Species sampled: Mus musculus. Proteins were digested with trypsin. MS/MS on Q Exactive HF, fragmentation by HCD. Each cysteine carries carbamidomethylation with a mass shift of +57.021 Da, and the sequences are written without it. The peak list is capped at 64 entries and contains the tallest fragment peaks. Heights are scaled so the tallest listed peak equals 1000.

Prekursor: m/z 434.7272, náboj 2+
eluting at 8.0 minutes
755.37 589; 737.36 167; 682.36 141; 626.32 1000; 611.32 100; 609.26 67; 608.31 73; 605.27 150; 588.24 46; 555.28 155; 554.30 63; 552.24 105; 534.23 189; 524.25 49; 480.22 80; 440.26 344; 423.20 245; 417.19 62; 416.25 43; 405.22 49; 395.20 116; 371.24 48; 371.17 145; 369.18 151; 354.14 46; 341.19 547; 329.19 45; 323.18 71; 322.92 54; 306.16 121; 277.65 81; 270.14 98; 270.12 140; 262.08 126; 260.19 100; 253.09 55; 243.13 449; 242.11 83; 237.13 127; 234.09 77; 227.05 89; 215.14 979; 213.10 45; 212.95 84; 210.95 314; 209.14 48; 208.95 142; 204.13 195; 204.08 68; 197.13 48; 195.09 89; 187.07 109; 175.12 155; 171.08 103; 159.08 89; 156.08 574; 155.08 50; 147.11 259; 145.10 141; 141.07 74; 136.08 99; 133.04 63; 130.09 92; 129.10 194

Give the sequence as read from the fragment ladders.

Precursor m/z 434.7272 at 2+ works out to 867.440 Da neutral mass.

y series, read from the C-terminus, starting from water plus a proton (19.018):
y1 147.11: +128.09 = K
y2 204.13: +57.02 = G
y3 341.19: +137.06 = H
y4 440.26: +99.07 = V
y5 555.28: +115.02 = D
y6 626.32: +71.04 = A
y7 755.37: +129.05 = E
Step from the last y ion to MH+: 113.08 = L/I

The matching peptide is LEADVHGK; 867.445 Da is its calculated mass. These steps cannot tell L from I.

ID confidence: 99%
Fragment ions:
129.10	y1-H2O
130.09	y1-NH3
147.11	y1
159.08	internal AD-CO
187.07	internal AD
195.09	internal HG
204.13	y2
209.14	internal VH-CO
215.14	a2
237.13	internal VH
243.13	b2
323.18	y3-H2O
341.19	y3
369.18	y7-H2O++
423.20	internal ADVH
440.26	y4
555.28	y5
608.31	y6-H2O
626.32	y6
737.36	y7-H2O
755.37	y7